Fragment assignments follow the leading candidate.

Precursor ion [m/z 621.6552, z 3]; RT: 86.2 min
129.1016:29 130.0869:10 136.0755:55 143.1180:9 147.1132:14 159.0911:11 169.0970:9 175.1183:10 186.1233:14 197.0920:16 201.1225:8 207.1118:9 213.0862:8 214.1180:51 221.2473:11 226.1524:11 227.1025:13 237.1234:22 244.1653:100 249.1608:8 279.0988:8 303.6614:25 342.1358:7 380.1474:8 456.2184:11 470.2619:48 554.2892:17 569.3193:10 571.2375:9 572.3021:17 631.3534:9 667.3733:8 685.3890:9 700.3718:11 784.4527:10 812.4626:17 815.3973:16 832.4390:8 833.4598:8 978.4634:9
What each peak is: 147.1132: y1 +K, 244.1653: y2 +P, 470.2619: y4 +PE, 700.3718: y6 +MV, 815.3973: y7 +D, 978.4634: y8 +Y, 572.3021: b5, 685.3890: b6 +L, 784.4527: b7 +V, 129.1016: y1-H2O, 130.0869: y1-NH3, 227.1025: b2-NH3, 554.2892: b5-H2O, 667.3733: b6-H2O, 201.1225: VT internal, 279.0988: YD internal, 380.1474: TYD internal, 136.0755: imm(Y)
Proposed peptide: K(cm)GINTLVTYDMVPEPK (toss-up)
Neutral mass: 1861.944 Da

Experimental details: The study's record names Caenorhabditis elegans and Homo sapiens. Protein cleavage by trypsin. Fragmentation by HCD; spectra measured on Q Exactive HF.